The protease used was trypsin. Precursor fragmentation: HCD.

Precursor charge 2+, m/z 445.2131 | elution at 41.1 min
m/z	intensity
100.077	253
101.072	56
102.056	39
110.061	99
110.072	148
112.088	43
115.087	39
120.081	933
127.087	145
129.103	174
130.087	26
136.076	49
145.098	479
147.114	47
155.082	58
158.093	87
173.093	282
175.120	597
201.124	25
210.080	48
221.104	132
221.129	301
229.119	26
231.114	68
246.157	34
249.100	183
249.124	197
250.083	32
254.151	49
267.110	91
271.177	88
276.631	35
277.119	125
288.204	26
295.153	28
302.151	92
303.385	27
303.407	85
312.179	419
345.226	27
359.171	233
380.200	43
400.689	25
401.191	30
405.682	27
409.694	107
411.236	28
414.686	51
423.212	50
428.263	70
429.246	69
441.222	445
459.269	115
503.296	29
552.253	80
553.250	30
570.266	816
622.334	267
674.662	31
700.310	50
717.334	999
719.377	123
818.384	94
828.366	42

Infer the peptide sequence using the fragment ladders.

Charge 2+ and m/z 445.2131 put the neutral mass of the precursor at 888.412 Da.

y ladder (C-terminus first), start = water + proton (19.018):
y1 175.120: +156.102 = R
y2 312.179: +137.059 = H
y3 441.222: +129.043 = E
y4 570.266: +129.044 = E
y5 717.334: +147.068 = F
y6 818.384: +101.050 = T
Whole peptide (MH+) minus the last y ion: 71.03 = A

For the matched peptide, ATFEEHR, the calculated mass is 888.409 Da.

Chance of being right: 0.99
Explained peaks: 102.056 Imm-E, 110.072 Imm-H, 112.088 Imm-R-NH3, 120.081 Imm-F, 145.098 a2, 155.082 b2-H2O, 158.093 y1-NH3, 173.093 b2, 175.120 y1, 221.129 int(TF-CO), 231.114 int(TF-H2O), 249.100 int(EH-H2O), 249.124 int(TF), 267.110 int(EH), 276.631 y4-H2O^2+, 277.119 int(FE), 295.153 y2-NH3, 302.151 b3-H2O, 312.179 y2, 359.171 y5^2+, 400.689 y6-H2O^2+, 409.694 y6^2+, 423.212 y3-H2O, 441.222 y3, 552.253 y4-H2O, 570.266 y4, 700.310 y5-NH3, 717.334 y5, 818.384 y6